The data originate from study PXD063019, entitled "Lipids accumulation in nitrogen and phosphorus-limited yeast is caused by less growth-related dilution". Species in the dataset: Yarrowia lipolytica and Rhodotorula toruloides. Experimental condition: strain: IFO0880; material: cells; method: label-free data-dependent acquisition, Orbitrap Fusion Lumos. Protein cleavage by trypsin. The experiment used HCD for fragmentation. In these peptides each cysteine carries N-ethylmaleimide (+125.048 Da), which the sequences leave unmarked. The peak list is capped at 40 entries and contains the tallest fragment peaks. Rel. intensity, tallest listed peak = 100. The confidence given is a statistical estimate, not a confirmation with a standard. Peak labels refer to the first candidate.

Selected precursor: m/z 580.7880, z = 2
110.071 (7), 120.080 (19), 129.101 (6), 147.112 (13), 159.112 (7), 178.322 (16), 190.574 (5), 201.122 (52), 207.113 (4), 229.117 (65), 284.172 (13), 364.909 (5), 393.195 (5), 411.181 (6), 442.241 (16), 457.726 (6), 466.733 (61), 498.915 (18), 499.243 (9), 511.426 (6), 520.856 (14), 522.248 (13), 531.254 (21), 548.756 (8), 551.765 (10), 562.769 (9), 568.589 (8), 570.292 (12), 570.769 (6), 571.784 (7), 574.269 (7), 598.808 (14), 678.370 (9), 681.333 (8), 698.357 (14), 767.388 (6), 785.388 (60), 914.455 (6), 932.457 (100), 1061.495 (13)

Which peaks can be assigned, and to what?
147.11 y(1), 284.17 y(2), 442.24 y(4), 570.29 y(5), 698.36 y(6), 785.39 y(7), 393.20 y(7)^2, 932.46 y(8), 466.73 y(8)^2, 1061.50 y(9), 531.25 y(9)^2, 229.12 b(2), 129.10 y(1)-H2O, 681.33 y(6)-NH3, 767.39 y(7)-H2O, 914.46 y(8)-H2O, 457.73 y(8)-H2O^2, 522.25 y(9)-H2O^2, 201.12 a(2), 571.78 precursor-H2O^2, 110.07 imm(H), 120.08 imm(F)

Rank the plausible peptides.
1. VEFSQQSAHK	confident, 99%

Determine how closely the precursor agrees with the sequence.
Referenced to the computed m/z of 580.7884, the error is -0.6 ppm.